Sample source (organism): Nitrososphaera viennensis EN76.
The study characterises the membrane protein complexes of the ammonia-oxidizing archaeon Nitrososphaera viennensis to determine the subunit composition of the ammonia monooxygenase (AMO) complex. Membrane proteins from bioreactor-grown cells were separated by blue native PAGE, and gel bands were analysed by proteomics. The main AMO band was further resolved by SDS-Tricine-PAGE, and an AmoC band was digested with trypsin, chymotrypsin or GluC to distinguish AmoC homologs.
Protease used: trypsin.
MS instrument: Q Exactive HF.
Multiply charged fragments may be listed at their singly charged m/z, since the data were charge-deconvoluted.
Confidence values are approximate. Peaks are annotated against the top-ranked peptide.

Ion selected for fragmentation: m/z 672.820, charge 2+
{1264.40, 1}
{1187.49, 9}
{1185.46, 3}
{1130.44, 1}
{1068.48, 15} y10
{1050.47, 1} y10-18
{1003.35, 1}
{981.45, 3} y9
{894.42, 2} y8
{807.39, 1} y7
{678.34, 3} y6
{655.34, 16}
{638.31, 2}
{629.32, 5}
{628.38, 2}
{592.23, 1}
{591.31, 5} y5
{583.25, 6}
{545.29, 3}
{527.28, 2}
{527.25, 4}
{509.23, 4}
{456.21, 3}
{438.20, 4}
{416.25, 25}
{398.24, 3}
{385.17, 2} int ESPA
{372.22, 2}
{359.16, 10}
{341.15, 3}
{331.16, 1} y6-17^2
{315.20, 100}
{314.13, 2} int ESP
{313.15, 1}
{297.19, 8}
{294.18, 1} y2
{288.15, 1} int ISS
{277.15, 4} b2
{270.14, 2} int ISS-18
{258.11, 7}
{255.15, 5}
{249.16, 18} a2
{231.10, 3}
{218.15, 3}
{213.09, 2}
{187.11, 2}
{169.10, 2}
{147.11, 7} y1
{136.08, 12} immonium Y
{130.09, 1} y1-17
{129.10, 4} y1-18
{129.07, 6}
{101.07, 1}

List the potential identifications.
YISSSESPAEFK
Match confidence: 99%
Competing matches: none

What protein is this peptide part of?
ABC-1 domain-containing protein (NVIE_027970, A0A060HKN0), residues 19 to 30.

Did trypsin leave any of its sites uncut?
No, none.

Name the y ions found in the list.
y1, y2, y5, y6, y7, y8, y9 and y10.

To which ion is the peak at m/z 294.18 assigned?
The identity of the m/z 294.18 peak is y2: the last 2 residues (FK), charge 1+.